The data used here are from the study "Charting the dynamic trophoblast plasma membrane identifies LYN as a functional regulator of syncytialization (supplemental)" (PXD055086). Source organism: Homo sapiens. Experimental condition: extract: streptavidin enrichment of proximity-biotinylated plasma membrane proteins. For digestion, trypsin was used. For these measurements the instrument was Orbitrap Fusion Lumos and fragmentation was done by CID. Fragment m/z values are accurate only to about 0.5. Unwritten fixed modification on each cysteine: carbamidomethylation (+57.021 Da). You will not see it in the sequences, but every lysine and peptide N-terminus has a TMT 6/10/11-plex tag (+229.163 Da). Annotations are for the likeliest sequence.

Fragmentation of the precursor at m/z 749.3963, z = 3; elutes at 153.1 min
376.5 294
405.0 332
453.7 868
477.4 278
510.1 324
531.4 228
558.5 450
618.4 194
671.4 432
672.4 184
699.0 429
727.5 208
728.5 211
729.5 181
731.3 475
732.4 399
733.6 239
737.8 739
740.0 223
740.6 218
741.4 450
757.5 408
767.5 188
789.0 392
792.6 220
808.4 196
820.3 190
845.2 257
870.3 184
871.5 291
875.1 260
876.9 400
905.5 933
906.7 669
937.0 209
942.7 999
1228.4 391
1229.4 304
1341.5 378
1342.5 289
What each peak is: y_5 at 558.5, y_6 at 671.4, y_7 at 808.4, y_7^2 at 405.0, y_8 at 905.5, y_8^2 at 453.7, y_9^2 at 510.1, b_2 at 531.4, b_4 at 757.5, b_5 at 870.3, b_8 at 1228.4, b_9 at 1341.5, b_12^2 at 845.2, b_14^2 at 937.0, y_6 M+1 at 672.4, b_8 M+1 at 1229.4, b_9 M+1 at 1342.5
Suggested sequence: DWPELQDDIPHILAQAR
Match confidence: very high, 99%
Other possibilities: none
Formula: C98[13C]4H157N26[15N]O30; Theoretical neutral mass: 2245.1694 Da; Precursor mass error: -1.0 ppm; Bond coverage: 9 of 16; From protein: NACHT, LRR and PYD domains-containing protein 2 (NLRP2, Q9NX02); Protein positions: 265-281; Order not shown by the fragments: D1-W2, P3-E4, Q6-D8, L13-A14, Q15-R17